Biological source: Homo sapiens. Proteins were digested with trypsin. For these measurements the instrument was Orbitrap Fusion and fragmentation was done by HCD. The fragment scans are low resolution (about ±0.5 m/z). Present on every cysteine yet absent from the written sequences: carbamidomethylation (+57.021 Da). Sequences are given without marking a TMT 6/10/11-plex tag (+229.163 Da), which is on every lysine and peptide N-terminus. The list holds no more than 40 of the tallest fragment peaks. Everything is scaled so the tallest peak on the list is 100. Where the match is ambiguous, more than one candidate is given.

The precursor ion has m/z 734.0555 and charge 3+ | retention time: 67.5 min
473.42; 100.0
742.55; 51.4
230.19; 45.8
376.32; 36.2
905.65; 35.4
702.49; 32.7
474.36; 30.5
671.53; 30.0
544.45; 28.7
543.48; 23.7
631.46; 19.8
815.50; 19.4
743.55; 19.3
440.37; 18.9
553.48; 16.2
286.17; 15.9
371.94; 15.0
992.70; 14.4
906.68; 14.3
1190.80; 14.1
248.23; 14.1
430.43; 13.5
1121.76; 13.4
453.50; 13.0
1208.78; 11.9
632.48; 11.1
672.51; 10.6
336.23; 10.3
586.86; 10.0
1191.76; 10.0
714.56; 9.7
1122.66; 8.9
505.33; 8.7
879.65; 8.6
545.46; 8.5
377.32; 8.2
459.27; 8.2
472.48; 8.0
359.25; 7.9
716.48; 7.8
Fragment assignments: 376.32 (y1), 473.42 (y2), 544.45 (y3), 631.46 (y4), 879.65 (y6), 440.37 (y6^2), 359.25 (b1), 430.43 (b2), 543.48 (b3), 671.53 (b4), 742.55 (b5), 371.94 (b5^2), 905.65 (b6), 453.50 (b6^2), 1121.76 (b8), 714.56 (y5-H2O or a5), 992.70 (y7 or b7), 1190.80 (y9-H2O or b9-H2O), 1208.78 (y9 or b9), 377.32 (y1 M+1), 474.36 (y2 M+1), 545.46 (y3 M+1), 672.51 (b4 M+1), 743.55 (b5 M+1), 906.68 (b6 M+1), 1122.66 (b8 M+1)
Proposed peptide: EAIQAYSESLM[Oxidation]TSAPK
Confidence: almost certain
Theoretical neutral mass: 2199.1499 Da
Precursor mass error: -2.4 ppm
Intensity explained: 72%
Backbone bonds with an ion: 12 of 15
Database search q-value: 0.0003
Precursor neutral mass: 2199.145 Da
Residues the ladder does not order: S7-E8, S9-L10, M11-T12